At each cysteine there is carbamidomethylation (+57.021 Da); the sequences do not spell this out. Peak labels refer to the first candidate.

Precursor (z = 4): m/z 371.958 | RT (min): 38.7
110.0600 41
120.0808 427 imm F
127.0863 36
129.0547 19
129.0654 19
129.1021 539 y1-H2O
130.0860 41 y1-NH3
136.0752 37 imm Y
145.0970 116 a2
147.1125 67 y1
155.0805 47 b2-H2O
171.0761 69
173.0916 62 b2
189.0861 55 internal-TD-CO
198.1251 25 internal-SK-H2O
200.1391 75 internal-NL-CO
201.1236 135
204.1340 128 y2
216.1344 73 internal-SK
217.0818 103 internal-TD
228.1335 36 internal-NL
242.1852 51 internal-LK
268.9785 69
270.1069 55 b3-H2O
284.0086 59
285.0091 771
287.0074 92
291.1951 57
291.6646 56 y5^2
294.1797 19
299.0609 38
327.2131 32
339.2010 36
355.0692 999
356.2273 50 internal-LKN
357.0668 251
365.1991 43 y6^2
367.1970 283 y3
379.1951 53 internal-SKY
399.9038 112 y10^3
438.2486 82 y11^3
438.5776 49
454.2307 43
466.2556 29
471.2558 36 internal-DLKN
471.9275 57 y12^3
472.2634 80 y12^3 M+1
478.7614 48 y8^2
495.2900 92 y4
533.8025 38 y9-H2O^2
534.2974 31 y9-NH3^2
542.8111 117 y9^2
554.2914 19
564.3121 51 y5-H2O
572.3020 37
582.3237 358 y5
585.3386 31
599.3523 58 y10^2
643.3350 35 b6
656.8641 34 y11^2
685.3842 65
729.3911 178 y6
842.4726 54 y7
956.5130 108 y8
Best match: ATDLKNLFSKYGK
Match confidence: near certain
Calculated mass: 1483.8035 Da | Matched intensity: 57% | Residues the ladder does not order: none

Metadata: This sample is of Homo sapiens origin. The enzyme used for digestion was trypsin. For these spectra the fragmentation method was HCD.